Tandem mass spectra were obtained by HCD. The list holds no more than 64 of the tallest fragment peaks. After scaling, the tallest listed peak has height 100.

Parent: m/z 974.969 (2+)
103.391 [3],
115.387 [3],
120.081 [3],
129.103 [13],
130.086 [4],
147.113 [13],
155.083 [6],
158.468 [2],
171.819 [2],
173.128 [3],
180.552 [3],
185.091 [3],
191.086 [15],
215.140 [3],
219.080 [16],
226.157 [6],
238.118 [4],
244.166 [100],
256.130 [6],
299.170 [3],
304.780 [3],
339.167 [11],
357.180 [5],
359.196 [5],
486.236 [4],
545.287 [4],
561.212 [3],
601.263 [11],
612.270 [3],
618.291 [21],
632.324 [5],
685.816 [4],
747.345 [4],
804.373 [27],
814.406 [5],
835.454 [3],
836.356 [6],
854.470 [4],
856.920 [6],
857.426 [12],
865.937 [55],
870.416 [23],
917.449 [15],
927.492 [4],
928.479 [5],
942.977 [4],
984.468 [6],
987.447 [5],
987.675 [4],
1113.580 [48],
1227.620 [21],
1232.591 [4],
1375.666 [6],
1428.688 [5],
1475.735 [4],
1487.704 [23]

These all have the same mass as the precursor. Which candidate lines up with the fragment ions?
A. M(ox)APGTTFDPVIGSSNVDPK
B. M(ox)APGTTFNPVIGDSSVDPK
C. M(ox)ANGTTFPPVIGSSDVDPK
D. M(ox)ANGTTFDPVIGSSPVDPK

Answer B: M(ox)APGTTFNPVIGDSSVDPK.

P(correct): 99%
Labelled peaks: immonium F at 120.081, y1-H2O at 129.103, y1-NH3 at 130.086, y1 at 147.113, b2-CH4SO at 155.083, a2 at 191.086, b2 at 219.080, y2-H2O at 226.157, int(PGT-H2O) at 238.118, y2 at 244.166, int(PGT) at 256.130, int(PGTT) at 357.180, y3 at 359.196, y5 at 545.287, int(PGTTFN) at 618.291, y6 at 632.324, y7 at 747.345, y8 at 804.373, b8 at 836.356, y17-H2O++ at 856.920, y17-NH3++ at 857.426, y17++ at 865.937, y9 at 917.449, y11 at 1113.580, y12 at 1227.620, y14 at 1475.735